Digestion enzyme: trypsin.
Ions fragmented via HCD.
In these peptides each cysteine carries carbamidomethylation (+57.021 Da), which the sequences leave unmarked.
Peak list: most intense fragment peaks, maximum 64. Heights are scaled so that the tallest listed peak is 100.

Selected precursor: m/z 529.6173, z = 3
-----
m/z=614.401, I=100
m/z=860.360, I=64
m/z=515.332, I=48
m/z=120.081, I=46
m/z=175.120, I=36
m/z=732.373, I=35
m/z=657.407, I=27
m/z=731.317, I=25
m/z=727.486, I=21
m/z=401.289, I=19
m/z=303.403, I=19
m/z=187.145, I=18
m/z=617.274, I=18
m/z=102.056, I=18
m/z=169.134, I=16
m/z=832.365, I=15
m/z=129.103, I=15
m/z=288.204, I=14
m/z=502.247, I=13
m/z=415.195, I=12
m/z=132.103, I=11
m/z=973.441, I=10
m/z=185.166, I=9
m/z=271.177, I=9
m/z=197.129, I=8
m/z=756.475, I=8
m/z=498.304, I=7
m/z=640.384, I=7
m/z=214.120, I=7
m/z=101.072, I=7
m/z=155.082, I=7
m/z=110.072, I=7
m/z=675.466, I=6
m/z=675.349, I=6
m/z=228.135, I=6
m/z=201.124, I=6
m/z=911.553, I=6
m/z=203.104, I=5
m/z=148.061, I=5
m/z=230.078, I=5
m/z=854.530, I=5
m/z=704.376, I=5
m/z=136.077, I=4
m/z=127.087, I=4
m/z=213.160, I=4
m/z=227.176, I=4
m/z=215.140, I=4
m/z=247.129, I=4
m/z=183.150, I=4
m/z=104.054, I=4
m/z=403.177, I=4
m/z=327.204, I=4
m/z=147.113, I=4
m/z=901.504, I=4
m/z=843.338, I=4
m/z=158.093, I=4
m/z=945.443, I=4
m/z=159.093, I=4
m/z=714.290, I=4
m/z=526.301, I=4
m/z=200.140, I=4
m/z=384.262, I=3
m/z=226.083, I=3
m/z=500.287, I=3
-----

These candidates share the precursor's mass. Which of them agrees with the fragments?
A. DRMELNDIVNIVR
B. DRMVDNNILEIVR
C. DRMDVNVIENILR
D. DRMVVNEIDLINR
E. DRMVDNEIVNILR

Choice E, DRMVDNEIVNILR.

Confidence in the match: secure, 99%
Assignments: {"102.06": "E immonium", "104.05": "M immonium", "158.09": "y1-NH3+", "175.12": "y1+", "185.17": "internal IV-CO", "200.14": "internal NI-CO", "213.16": "internal IV", "214.12": "internal VN", "227.18": "internal IL", "228.14": "internal NI", "230.08": "internal DN", "271.18": "y2-NH3+", "288.20": "y2+", "327.20": "internal IVN", "384.26": "y3-NH3+", "401.29": "y3+", "403.18": "b3+", "498.30": "y4-NH3+", "502.25": "b4+", "515.33": "y4+", "614.40": "y5+", "617.27": "b5+", "714.29": "b6-NH3+", "727.49": "y6+", "731.32": "b6+", "832.37": "a7+", "843.34": "b7-NH3+", "860.36": "b7+", "945.44": "a8+", "973.44": "b8+"}